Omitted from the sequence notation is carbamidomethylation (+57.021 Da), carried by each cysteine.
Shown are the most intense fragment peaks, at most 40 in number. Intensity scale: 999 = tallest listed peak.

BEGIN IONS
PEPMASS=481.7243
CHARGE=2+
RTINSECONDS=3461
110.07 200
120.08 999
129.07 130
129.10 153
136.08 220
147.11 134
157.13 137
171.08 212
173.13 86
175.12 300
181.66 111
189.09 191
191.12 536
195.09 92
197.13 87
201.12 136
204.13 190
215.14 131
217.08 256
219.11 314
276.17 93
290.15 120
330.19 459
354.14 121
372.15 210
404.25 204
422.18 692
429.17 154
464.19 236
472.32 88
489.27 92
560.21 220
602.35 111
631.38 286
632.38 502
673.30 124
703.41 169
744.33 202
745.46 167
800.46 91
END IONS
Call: FAALMGHSE, 99%
Formula: C42H63N11O13S; Mass error: +1.3 ppm; Matched intensity: 39%; Bonds covered: 5 of 8; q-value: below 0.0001; Protein: Adenosine deaminase (add, P63907); Taxon: Mycobacterium tuberculosis; Order taken from the database: F1-A2, H7-E9
Marked peaks:
110.07 H immonium
120.08 F immonium
191.12 a(2)
217.08 y(2)-H2O
219.11 b(2)
290.15 b(3)
354.14 y(3)-H2O
372.15 y(3)
429.17 y(4)
560.21 y(5)
673.30 y(6)
744.33 y(7)

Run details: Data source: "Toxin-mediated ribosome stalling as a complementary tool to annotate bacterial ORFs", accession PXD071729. Sampled organism(s): Mycobacterium tuberculosis H37Rv. Protease for the digest: trypsin. Data acquired on Orbitrap Eclipse.